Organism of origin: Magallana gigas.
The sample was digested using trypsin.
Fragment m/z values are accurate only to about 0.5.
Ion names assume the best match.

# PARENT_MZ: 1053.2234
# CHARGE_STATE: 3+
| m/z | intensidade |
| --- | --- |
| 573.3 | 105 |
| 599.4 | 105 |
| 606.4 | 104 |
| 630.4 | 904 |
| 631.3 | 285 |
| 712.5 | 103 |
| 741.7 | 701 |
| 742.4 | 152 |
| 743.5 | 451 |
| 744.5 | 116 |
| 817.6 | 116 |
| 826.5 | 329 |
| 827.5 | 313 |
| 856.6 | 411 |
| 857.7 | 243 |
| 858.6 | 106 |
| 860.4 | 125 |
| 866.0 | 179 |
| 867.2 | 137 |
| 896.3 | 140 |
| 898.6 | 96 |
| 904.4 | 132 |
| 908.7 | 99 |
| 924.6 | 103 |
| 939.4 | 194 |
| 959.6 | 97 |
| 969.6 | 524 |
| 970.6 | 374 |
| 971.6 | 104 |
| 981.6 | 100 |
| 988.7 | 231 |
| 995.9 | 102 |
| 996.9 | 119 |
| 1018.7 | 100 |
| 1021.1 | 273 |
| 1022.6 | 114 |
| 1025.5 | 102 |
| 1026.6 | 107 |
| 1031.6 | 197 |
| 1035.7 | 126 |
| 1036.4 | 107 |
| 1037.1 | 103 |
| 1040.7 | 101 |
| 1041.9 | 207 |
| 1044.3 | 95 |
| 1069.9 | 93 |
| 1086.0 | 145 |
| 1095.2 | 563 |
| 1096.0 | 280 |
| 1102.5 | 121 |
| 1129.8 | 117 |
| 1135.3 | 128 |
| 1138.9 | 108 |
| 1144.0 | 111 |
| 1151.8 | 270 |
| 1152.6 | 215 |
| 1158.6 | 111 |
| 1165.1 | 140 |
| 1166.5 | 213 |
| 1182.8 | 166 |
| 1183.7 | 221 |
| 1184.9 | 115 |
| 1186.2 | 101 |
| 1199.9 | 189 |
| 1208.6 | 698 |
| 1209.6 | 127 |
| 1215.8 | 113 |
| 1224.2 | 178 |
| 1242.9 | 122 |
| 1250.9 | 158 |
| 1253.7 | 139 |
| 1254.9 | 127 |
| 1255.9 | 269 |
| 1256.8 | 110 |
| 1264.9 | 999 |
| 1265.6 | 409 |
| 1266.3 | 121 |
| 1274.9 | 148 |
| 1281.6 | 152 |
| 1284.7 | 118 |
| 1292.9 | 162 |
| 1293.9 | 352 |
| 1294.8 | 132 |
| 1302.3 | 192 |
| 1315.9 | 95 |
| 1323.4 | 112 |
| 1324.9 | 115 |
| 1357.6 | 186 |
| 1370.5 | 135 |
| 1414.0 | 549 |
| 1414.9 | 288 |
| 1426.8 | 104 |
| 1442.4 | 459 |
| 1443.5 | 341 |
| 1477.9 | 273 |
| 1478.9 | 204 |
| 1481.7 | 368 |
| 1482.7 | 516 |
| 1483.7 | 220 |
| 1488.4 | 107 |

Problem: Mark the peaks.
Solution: y6 573.3, y7 +G 630.4, y8 +I 743.5, y9 +L 856.6, y10 +L 969.6, y12 +NV 1182.8, y13 +A 1253.7, y14 +A 1324.9, b6 712.5, b15 2+ 817.6, b19 2+ 988.7, b21 2+ +NV 1095.2, b22 2+ +L 1151.8, b23 2+ +L 1208.6, b24 2+ +I 1264.9, b27 2+ +GQI 1414.0, b28 2+ +G 1442.4, b29 2+ +A 1477.9, y7 M+1 631.3, y8 M+1 744.5, y9 M+1 857.7, y10 M+1 970.6, y13 M+1 1254.9

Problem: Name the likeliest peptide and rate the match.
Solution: LKEELVDYGPDSETGVTAANVLLIGQIGAGK (99%)

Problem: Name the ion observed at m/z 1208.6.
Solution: m/z: 1208.6 | Ion: b23 2+ | Description: the first 23 residues (LKEELVDYGPDSETGVTAANVLL), charge 2+

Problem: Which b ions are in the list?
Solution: b6, b15, b19, b21, b22, b23, b24, b27, b28 and b29.

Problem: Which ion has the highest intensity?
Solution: m/z 1264.9 is due to b24 2+, that is, the first 24 residues (LKEELVDYGPDSETGVTAANVLLI), charge 2+.